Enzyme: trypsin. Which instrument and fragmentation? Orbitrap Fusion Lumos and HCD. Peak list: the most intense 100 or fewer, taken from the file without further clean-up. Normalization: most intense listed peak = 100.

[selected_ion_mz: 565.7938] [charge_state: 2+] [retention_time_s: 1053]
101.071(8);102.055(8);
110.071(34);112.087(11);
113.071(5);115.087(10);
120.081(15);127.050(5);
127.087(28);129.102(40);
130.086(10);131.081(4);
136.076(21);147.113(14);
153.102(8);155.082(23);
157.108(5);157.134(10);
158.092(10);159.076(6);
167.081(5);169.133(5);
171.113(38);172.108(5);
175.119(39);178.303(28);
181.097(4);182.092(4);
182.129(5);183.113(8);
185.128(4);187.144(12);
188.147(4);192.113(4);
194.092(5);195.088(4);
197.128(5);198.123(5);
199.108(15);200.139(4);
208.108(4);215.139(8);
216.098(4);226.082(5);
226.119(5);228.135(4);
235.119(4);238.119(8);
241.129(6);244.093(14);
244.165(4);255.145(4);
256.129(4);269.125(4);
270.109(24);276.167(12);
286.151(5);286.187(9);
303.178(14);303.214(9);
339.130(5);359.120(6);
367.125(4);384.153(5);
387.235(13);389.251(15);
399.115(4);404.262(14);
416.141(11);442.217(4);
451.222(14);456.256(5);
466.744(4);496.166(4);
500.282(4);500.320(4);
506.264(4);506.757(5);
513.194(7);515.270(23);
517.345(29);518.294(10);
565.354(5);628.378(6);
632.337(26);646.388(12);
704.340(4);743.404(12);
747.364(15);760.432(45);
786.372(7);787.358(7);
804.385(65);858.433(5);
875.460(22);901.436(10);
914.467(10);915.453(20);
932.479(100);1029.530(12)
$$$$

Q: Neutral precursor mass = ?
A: That works out to 1129.573 Da: (m/z − 1.00728) × 2.

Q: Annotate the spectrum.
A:
| m/z | ion |
|---|---|
| 147.11 | y1 |
| 303.21 | y2 |
| 404.26 | y3 |
| 517.35 | y4 |
| 646.39 | y5 |
| 760.43 | y6 |
| 875.46 | y7 |
| 932.48 | y8 |
| 466.74 | y8 2+ |
| 1029.53 | y9 |
| 515.27 | y9 2+ |
| 199.11 | b2 |
| 256.13 | b3 |
| 129.10 | y1-H2O |
| 130.09 | y1-NH3 |
| 286.19 | y2-NH3 |
| 387.24 | y3-NH3 |
| 500.32 | y4-NH3 |
| 628.38 | y5-H2O |
| 743.40 | y6-NH3 |
| 858.43 | y7-NH3 |
| 914.47 | y8-H2O |
| 915.45 | y8-NH3 |
| 506.26 | y9-H2O 2+ |
| 506.76 | y9-NH3 2+ |
| 181.10 | b2-H2O |
| 238.12 | b3-H2O |
| 171.11 | a2 |
| 228.14 | a3 |
| 270.11 | internal PGD |
| 359.12 | internal DNE |
| 384.15 | internal PGDN |
| 416.14 | internal GDNE |
| 500.28 | internal EITR |
| 513.19 | internal PGDNE |
| 102.06 | imm E |
| 112.09 | imm R-NH3 |

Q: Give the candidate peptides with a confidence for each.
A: TPGDNEITRK (near certain)

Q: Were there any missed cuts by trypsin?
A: Missed sites: 1, after R9.